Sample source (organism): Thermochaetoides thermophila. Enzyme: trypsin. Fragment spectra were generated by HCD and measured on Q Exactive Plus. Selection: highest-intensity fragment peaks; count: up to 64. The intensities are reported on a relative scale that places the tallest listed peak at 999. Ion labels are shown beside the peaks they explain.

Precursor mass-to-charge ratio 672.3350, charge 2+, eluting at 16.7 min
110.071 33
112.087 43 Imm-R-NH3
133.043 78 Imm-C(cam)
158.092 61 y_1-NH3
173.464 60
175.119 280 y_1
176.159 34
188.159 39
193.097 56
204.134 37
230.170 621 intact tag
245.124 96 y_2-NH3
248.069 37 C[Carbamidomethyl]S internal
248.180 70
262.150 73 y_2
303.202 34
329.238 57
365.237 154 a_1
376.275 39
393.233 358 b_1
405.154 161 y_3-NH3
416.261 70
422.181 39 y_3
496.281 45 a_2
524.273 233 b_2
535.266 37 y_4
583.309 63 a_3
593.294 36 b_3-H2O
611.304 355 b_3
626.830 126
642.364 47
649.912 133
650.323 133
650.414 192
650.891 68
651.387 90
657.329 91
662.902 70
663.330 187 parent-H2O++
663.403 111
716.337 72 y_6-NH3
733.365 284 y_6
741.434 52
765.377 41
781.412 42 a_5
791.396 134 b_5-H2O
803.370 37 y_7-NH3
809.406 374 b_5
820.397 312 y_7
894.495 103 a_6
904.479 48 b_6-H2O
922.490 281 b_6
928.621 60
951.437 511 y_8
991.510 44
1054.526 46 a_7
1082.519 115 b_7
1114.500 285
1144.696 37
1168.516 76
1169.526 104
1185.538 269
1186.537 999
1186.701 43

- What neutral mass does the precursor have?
  Take the m/z, subtract 1.00728, multiply what remains by 2, and you get 1342.655 Da.

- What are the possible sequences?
  [TMT6plex]-YMSPTLC[Carbamidomethyl]SR (99%)

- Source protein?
  Trehalose synthase-like protein (CTHT_0019540, G0S338, Chaetomium thermophilum), residues 433 to 441.

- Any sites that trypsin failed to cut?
  None were missed.

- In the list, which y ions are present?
  y1, y2, y3, y4, y6, y7 and y8.